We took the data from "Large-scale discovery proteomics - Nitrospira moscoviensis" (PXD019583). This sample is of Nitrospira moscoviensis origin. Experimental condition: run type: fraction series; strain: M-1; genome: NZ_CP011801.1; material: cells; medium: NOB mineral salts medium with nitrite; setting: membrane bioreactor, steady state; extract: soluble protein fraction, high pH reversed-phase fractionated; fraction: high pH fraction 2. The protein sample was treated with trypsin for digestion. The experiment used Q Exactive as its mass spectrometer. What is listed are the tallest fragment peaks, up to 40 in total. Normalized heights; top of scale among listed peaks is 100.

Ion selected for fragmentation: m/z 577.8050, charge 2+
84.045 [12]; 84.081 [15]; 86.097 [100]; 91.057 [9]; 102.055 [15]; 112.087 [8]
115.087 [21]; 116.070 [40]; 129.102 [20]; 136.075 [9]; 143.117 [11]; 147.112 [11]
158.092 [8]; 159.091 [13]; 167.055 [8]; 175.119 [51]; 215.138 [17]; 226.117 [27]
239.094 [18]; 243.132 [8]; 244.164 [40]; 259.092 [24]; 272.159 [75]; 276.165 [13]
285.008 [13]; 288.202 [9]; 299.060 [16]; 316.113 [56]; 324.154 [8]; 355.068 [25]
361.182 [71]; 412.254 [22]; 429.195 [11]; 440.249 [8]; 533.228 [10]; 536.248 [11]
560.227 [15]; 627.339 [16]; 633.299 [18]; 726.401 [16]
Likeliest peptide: (fo)-TEGIVSGAPAPK
Estimated confidence: high
PTMs: formylation on the N-terminus; Chemical formula: C50H83N13O18; Theoretical neutral mass: 1153.5979 Da; Share of listed intensity explained: 44%; Cleavages seen: 7 of 11; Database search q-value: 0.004; Species: Nitrospira moscoviensis
Labelled peaks: imm E-H2O at 84.045; imm K-NH3 at 84.081; imm L/I at 86.097; a1 at 102.055; y1-H2O at 129.102; y1 at 147.112; internal GAP at 226.117; y2 at 244.164; b2 at 259.092; b3 at 316.113; y4 at 412.254; b4 at 429.195; y10-NH3++ at 440.249; y7 at 627.339; y8 at 726.401